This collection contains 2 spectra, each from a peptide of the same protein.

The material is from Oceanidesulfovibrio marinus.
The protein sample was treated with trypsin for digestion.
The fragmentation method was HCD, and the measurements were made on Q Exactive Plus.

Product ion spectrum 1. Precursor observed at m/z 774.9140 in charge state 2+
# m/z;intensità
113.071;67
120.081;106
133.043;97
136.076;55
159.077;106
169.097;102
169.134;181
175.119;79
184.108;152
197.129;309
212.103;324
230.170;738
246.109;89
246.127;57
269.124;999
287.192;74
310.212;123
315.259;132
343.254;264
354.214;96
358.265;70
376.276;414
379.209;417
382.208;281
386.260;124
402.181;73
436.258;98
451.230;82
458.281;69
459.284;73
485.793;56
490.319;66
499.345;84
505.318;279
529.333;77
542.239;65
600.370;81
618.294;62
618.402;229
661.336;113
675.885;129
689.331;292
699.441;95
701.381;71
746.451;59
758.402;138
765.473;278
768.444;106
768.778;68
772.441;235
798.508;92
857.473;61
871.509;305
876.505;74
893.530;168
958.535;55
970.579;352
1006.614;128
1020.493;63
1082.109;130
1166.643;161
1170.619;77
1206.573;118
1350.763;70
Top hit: [TMT6plex]-LWAVVC[Carbamidomethyl]PDFGR
Reliability: 0.99
What each peak is:
| m/z | ion |
|---|---|
| 175.119 | y1 |
| 379.209 | y3 |
| 1020.493 | y9 |
| 1206.573 | y10 |
| 343.254 | b1 |
| 529.333 | b2 |
| 600.370 | b3 |
| 699.441 | b4 |
| 798.508 | b5 |
| 958.535 | b6 |
| 1170.619 | b8 |
| 315.259 | a1 |
| 120.081 | imm F |
| 133.043 | imm C(cam) |
| 230.170 | cleaved tag |

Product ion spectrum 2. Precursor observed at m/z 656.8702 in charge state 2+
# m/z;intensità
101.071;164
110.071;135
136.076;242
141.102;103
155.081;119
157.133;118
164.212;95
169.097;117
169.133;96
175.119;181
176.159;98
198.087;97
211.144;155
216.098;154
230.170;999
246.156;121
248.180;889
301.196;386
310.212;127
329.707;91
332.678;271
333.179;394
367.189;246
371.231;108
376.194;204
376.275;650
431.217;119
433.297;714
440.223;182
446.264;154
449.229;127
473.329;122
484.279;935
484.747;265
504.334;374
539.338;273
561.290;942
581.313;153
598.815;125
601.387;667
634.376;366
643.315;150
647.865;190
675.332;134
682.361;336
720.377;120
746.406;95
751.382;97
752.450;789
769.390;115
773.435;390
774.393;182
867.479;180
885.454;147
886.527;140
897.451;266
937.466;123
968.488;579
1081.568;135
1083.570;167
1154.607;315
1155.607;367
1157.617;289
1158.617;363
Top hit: [TMT6plex]-CLDGGVYK[TMT6plex]
Reliability: 0.99
What each peak is:
| m/z | ion |
|---|---|
| 376.275 | y1 |
| 539.338 | y2 |
| 752.450 | y5 |
| 867.479 | y6 |
| 333.179 | b1 |
| 446.264 | b2 |
| 561.290 | b3 |
| 675.332 | b5 |
| 937.466 | b7 |
| 647.865 | p-H2O++ |
| 136.076 | imm Y |
| 230.170 | cleaved tag |

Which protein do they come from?
WD40 repeat domain-containing protein (DQK91_09075, A0A6P1ZGB4).

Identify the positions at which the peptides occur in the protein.
LWAVVCPDFGR (286-296), CLDGGVYK (407-414).

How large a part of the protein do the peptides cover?
The peptides cover 19 of the 423 residues, i.e. 4%.